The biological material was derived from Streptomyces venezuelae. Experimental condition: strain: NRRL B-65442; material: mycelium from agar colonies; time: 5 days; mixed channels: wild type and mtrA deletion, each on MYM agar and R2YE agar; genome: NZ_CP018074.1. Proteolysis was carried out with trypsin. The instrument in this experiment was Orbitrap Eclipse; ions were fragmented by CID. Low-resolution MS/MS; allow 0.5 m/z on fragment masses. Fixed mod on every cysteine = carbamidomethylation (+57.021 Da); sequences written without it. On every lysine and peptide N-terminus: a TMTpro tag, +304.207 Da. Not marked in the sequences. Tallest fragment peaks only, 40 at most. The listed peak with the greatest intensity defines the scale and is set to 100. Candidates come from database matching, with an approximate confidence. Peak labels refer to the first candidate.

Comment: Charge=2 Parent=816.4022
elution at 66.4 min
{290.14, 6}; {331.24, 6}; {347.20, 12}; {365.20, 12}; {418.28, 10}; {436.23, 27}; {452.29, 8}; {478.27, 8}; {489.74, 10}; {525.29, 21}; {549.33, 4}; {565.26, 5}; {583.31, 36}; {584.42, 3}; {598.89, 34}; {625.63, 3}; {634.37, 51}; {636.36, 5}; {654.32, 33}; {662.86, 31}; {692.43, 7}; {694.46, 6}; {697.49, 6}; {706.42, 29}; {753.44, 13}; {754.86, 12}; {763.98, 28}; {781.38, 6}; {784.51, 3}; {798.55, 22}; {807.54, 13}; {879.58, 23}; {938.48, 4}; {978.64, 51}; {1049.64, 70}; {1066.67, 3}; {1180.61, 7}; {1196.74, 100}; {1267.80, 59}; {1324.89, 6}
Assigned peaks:
| m/z | ion |
|---|---|
| 365.20 | y4 |
| 436.23 | y5 +A |
| 583.31 | y6 +F |
| 654.32 | y7 +A |
| 753.44 | y8 +V |
| 938.48 | y10 +GQ |
| 1066.67 | y11 +Q |
| 1180.61 | y12 +N |
| 452.29 | b1 +F |
| 694.46 | b3 +NQ |
| 879.58 | b5 +GQ |
| 978.64 | b6 +V |
| 1049.64 | b7 +A |
| 1196.74 | b8 +F |
| 1267.80 | b9 +A |
| 1324.89 | b10 +G |
| 290.14 | y3-H2O |
| 347.20 | y4-H2O |
| 418.28 | y5-H2O |
| 565.26 | y6-H2O |
| 636.36 | y7-H2O |
| 549.33 | b2-NH3 |
| 807.54 | parent-H2O++ |
| 584.42 | y6 iso1 |
First choice: FNQGQVAFAGSDS
Conf.: 99%
Elemental formula: C65[13C]7H107N17[15N]2O24 | Calculated mass: 1630.7912 Da | Mass error: -0.8 ppm | Intensity explained: 65% | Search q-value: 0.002 | From protein: Phosphate-binding protein (pstS, A0A5P2ATI4) | Position in protein: 104-116 | Precursor neutral mass: 1630.790 Da | Peptide ends: one end was not made by the enzyme